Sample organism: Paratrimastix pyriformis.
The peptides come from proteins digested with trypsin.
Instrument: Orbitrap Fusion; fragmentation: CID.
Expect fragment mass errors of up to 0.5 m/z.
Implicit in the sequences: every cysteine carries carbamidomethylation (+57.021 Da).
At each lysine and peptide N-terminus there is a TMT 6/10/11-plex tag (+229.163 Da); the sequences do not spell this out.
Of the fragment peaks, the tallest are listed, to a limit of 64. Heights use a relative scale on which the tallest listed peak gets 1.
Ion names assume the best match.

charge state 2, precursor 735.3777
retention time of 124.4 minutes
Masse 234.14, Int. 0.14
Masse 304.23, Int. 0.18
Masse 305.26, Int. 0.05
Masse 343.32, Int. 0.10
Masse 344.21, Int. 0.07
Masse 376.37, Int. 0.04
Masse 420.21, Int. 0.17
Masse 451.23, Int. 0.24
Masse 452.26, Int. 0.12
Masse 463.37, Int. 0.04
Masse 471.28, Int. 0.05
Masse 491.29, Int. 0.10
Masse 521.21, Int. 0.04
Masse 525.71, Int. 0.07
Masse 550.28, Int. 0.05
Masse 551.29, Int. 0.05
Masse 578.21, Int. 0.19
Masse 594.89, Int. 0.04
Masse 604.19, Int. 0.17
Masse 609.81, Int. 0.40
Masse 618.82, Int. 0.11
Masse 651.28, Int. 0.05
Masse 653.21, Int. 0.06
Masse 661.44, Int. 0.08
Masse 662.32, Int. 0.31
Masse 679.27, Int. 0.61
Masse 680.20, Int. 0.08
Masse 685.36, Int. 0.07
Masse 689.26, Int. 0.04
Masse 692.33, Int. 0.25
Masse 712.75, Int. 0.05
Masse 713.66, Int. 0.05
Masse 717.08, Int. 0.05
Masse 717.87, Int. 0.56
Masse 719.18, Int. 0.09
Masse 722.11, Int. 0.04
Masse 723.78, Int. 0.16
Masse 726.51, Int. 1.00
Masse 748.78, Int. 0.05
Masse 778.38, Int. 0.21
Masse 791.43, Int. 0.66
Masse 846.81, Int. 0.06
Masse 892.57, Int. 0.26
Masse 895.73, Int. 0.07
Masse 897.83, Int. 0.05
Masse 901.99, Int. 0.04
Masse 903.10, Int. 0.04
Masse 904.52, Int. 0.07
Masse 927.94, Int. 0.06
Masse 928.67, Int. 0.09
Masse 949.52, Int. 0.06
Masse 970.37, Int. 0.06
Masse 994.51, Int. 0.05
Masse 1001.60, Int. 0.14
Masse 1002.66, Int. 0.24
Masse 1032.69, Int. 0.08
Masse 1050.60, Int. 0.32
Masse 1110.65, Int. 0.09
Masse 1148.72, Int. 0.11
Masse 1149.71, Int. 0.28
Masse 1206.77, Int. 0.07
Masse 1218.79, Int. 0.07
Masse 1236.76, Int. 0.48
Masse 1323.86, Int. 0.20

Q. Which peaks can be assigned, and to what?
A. y2 at 234.14, y3 at 420.21, y4 at 521.21, y5 at 578.21, y6 at 679.27, y7 at 778.38, b4 at 692.33, b5 at 791.43, b6 at 892.57, b7 at 949.52, b8 at 1050.60, b9 at 1236.76, y6-H2O at 661.44, y6-NH3 at 662.32, b8-H2O at 1032.69, b9-H2O at 1218.79, parent-H2O++ at 726.51, y6 13C at 680.20

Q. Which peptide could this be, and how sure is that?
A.
* ADYIVTGTWSQ (99%)

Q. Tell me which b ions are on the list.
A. b4, b5, b6, b7, b8 and b9.